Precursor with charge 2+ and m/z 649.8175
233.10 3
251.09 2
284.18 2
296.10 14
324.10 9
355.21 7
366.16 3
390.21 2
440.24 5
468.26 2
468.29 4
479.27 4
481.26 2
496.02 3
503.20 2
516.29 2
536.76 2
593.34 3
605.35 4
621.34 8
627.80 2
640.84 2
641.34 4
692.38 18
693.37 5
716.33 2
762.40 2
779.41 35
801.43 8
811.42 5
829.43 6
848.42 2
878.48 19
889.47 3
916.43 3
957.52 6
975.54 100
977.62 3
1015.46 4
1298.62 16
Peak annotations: y2 = 284.18, y3 = 355.21, y4 = 468.29, y5 = 605.35, y6 = 692.38, y7 = 779.41, y7^2+ = 390.21, y8 = 878.48, y9 = 975.54, b2 = 324.10, b9 = 1015.46, y7-17 = 762.40, y9-18 = 957.52, y9-18^2+ = 479.27, a2 = 296.10, prec = 1298.62
Call: C[+57.0215]YPVSSHLAHK
Estimated probability: 99%
Mass error: -2.5 ppm | Bonds covered: 8 of 10 | Source protein: Adenylate kinase 9 (Ak9, G3UYQ4) | Location: 1309-1319 | Protein's organism: Mus musculus | Precursor neutral mass: 1297.620 Da

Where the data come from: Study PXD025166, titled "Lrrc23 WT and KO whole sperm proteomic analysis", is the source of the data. Organism: Mus musculus. Experimental condition: material: sperm; genotype: wild type; extract: urea lysate, trypsin digest. Protease: trypsin. These spectra were measured on timsTOF Pro.